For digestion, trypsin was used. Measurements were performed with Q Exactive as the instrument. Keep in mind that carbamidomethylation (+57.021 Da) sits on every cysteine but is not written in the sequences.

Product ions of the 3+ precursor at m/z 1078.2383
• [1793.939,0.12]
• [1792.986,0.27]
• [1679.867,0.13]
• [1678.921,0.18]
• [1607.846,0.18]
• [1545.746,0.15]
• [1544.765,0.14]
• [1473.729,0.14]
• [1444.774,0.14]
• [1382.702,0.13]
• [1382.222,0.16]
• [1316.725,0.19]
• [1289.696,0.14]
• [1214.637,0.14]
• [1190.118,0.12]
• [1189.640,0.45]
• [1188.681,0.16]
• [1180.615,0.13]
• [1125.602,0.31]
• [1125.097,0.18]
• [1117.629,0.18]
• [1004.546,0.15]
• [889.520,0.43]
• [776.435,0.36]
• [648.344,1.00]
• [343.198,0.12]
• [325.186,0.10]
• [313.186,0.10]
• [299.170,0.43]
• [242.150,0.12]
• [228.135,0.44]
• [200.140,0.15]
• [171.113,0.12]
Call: LGATQANSIQSADAILAYQQALDLKPNYVR
How sure: 0.90
Share of listed intensity explained: 55%
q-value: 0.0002
Observed mass: 3231.693 Da
Labelled peaks:
- b2, 171.113
- b3, 242.150
- internal QAL, 313.186
- b4-H2O, 325.186
- b4, 343.198
- y5, 648.344
- y6, 776.435
- y7, 889.520
- y8, 1004.546
- y9, 1117.629
- y20++, 1125.097
- y20++ iso1, 1125.602
- y21-NH3++, 1180.615
- y10, 1188.681
- y11, 1316.725
- y12, 1444.774
- y13, 1607.846